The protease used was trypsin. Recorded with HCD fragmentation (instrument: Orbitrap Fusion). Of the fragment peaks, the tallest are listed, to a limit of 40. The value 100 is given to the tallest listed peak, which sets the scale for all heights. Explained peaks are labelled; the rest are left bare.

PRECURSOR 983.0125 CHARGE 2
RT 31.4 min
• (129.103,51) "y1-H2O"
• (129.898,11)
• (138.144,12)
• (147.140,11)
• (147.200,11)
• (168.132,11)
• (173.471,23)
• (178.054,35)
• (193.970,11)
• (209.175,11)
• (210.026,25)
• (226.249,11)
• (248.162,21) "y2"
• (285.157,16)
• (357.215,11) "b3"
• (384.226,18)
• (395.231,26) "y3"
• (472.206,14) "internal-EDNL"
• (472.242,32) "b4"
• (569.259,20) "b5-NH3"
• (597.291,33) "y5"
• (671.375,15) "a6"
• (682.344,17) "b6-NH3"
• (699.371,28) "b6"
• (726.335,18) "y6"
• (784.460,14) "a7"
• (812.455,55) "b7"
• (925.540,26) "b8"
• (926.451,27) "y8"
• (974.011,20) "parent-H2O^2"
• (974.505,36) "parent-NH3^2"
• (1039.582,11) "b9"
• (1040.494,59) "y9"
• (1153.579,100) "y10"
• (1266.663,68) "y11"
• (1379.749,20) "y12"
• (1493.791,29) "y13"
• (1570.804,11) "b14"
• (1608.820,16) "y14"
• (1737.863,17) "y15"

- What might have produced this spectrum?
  {"KVEDNLILNSLESDFTK": "99%"}

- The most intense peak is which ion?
  m/z 1153.579 is identified as y10, representing the last 10 residues (LNSLESDFTK), charge 1+.

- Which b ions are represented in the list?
  b3, b4, b6, b7, b8, b9 and b14.